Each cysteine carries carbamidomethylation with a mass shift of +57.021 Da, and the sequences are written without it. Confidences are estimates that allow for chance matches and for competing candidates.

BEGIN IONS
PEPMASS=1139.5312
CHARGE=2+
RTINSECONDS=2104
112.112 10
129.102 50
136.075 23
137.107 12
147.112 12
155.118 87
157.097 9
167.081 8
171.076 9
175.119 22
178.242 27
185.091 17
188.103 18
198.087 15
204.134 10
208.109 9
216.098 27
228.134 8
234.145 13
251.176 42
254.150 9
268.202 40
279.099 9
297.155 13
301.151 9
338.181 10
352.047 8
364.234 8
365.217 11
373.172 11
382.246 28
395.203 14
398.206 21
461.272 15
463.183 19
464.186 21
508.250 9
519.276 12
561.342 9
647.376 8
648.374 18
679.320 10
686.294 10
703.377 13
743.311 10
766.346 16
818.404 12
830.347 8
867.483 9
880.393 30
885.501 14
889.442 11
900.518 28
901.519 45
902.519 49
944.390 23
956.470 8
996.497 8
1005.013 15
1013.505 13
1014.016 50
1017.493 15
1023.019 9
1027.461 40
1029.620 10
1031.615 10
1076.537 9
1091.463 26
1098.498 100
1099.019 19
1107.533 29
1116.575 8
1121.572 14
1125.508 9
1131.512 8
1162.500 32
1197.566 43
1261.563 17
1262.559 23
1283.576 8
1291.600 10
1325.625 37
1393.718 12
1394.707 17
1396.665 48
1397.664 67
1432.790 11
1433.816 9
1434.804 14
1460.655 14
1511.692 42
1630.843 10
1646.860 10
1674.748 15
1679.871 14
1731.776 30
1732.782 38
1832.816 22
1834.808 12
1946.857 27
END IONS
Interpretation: [+26.0157]-LKNTGYDAQVAFNSGNSM[+15.9949]YR, moderate, 75%
Measured neutral mass: 2277.048 Da
Annotated peaks: 112.112: a1 | 136.075: immonium Y | 175.119: y1 | 251.176: b2-NH3 | 268.202: b2 | 338.181: y2 | 364.234: b3-H2O | 365.217: b3-NH3 | 382.246: b3 | 508.250: y4-CH4SO | 679.320: y6-CH4SO | 686.294: y5 | 703.377: b6 | 743.311: y6 | 766.346: y7-CH4SO | 818.404: b7 | 830.347: y7 | 880.393: y8-CH4SO | 889.442: b8 | 944.390: y8 | 1017.493: b9 | 1027.461: y9-CH4SO | 1091.463: y9 | 1098.498: y10-CH4SO | 1107.533: precursor-CH4SO(2+) | 1116.575: b10 | 1162.500: y10 | 1197.566: y11-CH4SO | 1261.563: y11 | 1262.559: y11+i | 1325.625: y12-CH4SO | 1396.665: y13-CH4SO | 1397.664: y13-CH4SO+i | 1460.655: y13 | 1511.692: y14-CH4SO | 1674.748: y15-CH4SO | 1731.776: y16-CH4SO | 1732.782: y16-CH4SO+i | 1832.816: y17-CH4SO | 1946.857: y18-CH4SO

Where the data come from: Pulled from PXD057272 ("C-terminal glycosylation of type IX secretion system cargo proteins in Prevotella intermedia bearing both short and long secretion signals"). The sample is from Prevotella intermedia ATCC 25611 = DSM 20706. Sample conditions: strain: ATCC 25611; medium: brain-heart infusion and tryptic soy broth with hemin, vitamin K and cysteine; time: 24 h growth. Digested with trypsin. These spectra were measured on Orbitrap Fusion Lumos.